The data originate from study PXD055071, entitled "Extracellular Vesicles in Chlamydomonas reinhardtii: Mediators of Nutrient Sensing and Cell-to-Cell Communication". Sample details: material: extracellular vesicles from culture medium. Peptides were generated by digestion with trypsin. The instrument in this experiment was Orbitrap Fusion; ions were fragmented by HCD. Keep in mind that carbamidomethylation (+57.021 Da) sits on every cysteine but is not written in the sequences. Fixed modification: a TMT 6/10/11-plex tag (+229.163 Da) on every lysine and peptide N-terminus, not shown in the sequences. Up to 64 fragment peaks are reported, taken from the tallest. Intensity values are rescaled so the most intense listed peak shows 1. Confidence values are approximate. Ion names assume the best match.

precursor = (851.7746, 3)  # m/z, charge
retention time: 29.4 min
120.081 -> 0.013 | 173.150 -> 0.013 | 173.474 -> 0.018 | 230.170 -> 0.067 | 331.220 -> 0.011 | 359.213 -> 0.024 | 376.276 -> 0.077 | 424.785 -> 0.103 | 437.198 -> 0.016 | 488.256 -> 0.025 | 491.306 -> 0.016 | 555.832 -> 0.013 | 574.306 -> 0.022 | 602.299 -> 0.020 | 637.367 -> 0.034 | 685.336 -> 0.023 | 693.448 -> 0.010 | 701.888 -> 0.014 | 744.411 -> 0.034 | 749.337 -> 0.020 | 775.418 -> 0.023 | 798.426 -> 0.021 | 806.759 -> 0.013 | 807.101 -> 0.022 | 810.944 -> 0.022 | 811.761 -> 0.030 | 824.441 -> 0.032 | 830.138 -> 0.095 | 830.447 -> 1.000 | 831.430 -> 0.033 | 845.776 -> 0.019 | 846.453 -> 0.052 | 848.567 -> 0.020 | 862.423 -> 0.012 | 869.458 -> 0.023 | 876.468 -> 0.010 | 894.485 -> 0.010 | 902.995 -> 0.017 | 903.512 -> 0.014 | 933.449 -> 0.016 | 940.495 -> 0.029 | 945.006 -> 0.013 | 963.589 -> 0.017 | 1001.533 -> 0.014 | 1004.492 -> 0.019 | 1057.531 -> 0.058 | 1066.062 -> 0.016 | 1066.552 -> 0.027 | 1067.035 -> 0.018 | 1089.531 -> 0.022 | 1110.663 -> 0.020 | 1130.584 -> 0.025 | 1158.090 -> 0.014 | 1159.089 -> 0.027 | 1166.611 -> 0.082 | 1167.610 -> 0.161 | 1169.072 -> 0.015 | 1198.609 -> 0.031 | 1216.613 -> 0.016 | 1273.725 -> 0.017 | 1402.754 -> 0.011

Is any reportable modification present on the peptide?
Yes, it is modified: oxidation on M4.

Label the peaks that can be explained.
376.276 -> y(1) +K; 491.306 -> y(2) +D; 848.567 -> y(3) +K; 424.785 -> y(3)^2; 963.589 -> y(4) +D; 1110.663 -> y(5) +F; 555.832 -> y(5)^2; 1273.725 -> y(6) +Y; 637.367 -> y(6)^2; 1402.754 -> y(7) +E; 701.888 -> y(7)^2; 775.418 -> y(8)^2 +F; 810.944 -> y(9)^2 +A; 846.453 -> y(10)^2 +A; 902.995 -> y(11)^2 +I; 359.213 -> b(1) +E; 488.256 -> b(2) +E; 602.299 -> b(3) +N; 749.337 -> b(4) +M[Oxidation]; 862.423 -> b(5) +I; 933.449 -> b(6) +A; 1004.492 -> b(7) +A; 1089.531 -> b(14)^2; 894.485 -> y(11)-NH3^2; 685.336 -> b(4)-CH4SO; 798.426 -> b(5)-CH4SO; 869.458 -> b(6)-CH4SO; 940.495 -> b(7)-CH4SO; 1216.613 -> b(9)-CH4SO; 331.220 -> a(1); 574.306 -> a(3); 830.447 -> precursor-CH4SO^3; 845.776 -> precursor-H2O^3; 120.081 -> imm(F); 230.170 -> cleaved tag

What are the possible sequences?
1) EENM[Oxidation]IAAFEYFDKDK	99%

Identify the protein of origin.
Calcium-dependent protein kinase (CHLRE_19g750597v5, A0A2K3CND8), residues 409 to 423.

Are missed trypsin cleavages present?
Number missed: 1, directly after K13.